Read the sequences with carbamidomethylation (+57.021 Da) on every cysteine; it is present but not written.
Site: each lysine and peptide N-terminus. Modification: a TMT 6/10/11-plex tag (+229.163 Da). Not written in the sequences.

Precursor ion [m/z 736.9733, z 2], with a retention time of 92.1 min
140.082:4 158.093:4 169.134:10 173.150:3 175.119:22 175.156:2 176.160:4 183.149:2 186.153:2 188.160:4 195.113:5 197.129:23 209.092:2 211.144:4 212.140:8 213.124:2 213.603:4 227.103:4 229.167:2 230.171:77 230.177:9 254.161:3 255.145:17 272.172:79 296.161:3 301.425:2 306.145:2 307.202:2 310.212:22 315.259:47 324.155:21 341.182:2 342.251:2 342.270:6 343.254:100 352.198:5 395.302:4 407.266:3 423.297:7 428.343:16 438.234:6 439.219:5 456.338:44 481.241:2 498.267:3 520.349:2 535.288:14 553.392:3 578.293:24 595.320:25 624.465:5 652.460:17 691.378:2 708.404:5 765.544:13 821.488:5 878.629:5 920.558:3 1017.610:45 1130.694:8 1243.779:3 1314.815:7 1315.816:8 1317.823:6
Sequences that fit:
- LIPVILPPEPR (prob. 99%)
Chemical formula: C68[13C]4H122N15[15N]O16
Calculated monoisotopic mass: 1471.9329 Da
Mass error: -0.6 ppm
Intensity explained: 85%
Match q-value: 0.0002
Source protein: Capping protein inhibiting regulator of actin like (Cracdl, E9Q3M9)
Location: 999-1009
Observed mass: 1471.932 Da
Order not shown by the fragments: P8-E9
Peak assignments: y1-NH3+ 158.093, int(PV-CO) 169.134, y1+ 175.119, int(IP-CO) 183.149, int(PP) 195.113, int(PV) 197.129, int(PE-H2O) 209.092, int(IP) 211.144, int(PE) 227.103, tag ion 230.171, y2-H2O+ 254.161, y2-NH3+ 255.145, y2+ 272.172, int(PPE-H2O) 306.145, int(IPV) 310.212, a1+ 315.259, int(PPE) 324.155, b1+ 343.254, int(IPVI) 423.297, a2+ 428.343, b2+ 456.338, y4-NH3+ 481.241, y4+ 498.267, int(PVILP) 520.349, b3+ 553.392, y5-NH3+ 578.293, y5+ 595.320, a4+ 624.465, b4+ 652.460, y6-NH3+ 691.378, y6+ 708.404, b5+ 765.544, y7+ 821.488, b6+ 878.629, y8+ 920.558, y9+ 1017.610, y10+ 1130.694

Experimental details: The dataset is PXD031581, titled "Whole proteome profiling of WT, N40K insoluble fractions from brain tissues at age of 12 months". Species: Mus musculus. Recorded for this sample: run type: fraction series; material: hippocampus; time: 12 months of age; extract: RIPA-insoluble fraction (8 M urea, 2% SDS); tmt mix: wild type and N40K transgenic; fraction: 35. Proteins were proteolysed with trypsin. MS/MS on Q Exactive HF, fragmentation by HCD.